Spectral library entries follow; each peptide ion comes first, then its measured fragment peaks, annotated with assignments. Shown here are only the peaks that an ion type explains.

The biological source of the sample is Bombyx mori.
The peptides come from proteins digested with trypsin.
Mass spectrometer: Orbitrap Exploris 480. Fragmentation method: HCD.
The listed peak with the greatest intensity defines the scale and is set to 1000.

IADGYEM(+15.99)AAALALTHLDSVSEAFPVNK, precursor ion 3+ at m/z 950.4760
```text
1727.903:121 = y16+
1543.783:189 = y14+
1442.738:177 = y13+
1306.653:114 = b13+
1305.666:211 = y12+
1192.590:244 = y11+
1165.593:168 = y22++
1077.561:144 = y10+
1027.549:246 = y20++
992.030:136 = y19++
956.513:168 = y18++
891.464:242 = y8+
864.453:114 = y16++
772.392:115 = y14++
604.357:167 = y5+
457.280:1000 = y4+
440.254:111 = y4-NH3+
407.159:109 = internal ADGY
357.178:178 = b4+
339.166:636 = b4-H2O+
336.118:117 = internal DGY
311.174:308 = internal PVN
300.156:143 = b3+
261.157:449 = y2+
244.130:108 = y2-NH3+
197.129:183 = internal PV
```
Reliability: 99%

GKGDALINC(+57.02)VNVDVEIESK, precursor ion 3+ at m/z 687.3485
```text
1131.595:233 = y10+
1032.523:1000 = y9+
1015.499:225 = y9-NH3+
929.460:366 = b9+
918.479:473 = y8+
819.412:988 = y7+
769.423:346 = b8+
704.386:397 = y6+
670.318:174 = b13-NH3++
655.385:537 = b7+
605.316:369 = y5+
542.296:591 = b6+
476.274:364 = y4+
465.232:192 = b9++
429.210:255 = b5+
363.188:257 = y3+
358.170:171 = b4+
345.182:225 = y3-H2O+
344.147:238 = internal DVE
275.082:258 = internal NC(+57.02)
234.146:400 = y2+
228.135:204 = internal IN
186.124:398 = b2+
169.098:211 = b2-NH3+
```
Reliability: 99%